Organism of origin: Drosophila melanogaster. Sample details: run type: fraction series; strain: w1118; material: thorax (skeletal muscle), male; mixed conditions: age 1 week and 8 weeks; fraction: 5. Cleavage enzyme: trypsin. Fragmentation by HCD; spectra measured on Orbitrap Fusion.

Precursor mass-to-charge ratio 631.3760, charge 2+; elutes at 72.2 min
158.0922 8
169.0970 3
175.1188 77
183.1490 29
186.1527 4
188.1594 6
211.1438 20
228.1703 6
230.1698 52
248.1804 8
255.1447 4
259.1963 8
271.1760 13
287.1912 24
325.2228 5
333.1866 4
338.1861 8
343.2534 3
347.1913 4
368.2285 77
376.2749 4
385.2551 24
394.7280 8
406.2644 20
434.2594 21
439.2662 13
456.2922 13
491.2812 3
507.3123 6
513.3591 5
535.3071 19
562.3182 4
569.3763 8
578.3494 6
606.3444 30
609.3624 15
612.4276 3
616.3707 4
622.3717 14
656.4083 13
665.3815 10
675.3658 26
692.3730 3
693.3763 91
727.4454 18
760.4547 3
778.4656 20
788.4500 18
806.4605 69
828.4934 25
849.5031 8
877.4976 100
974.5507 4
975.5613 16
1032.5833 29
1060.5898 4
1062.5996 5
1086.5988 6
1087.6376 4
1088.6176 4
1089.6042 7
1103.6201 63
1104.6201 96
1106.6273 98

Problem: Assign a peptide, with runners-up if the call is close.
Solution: [TMT6plex]-GFTASLAPIR, probability 0.99

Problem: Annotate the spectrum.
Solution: y1-17 158.0922, int AP 169.0970, y1 175.1188, int PI-28 183.1490, int PI 211.1438, cleaved tag 230.1698, a1 259.1963, y2-17 271.1760, b1 287.1912, y3-17 368.2285, y3 385.2551, a2 406.2644, b2 434.2594, y4-17 439.2662, y4 456.2922, a3 507.3123, b3 535.3071, y5 569.3763, a4 578.3494, b4 606.3444, p-18^2 622.3717, y6 656.4083, a5 665.3815, b5-18 675.3658, b5 693.3763, y7 727.4454, a6 778.4656, b6-18 788.4500, b6 806.4605, y8 828.4934, a7 849.5031, b7 877.4976, b8 974.5507, y9 975.5613, b9 1087.6376

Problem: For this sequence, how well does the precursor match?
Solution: Calculated m/z 631.3769 implies an error of -1.5 ppm.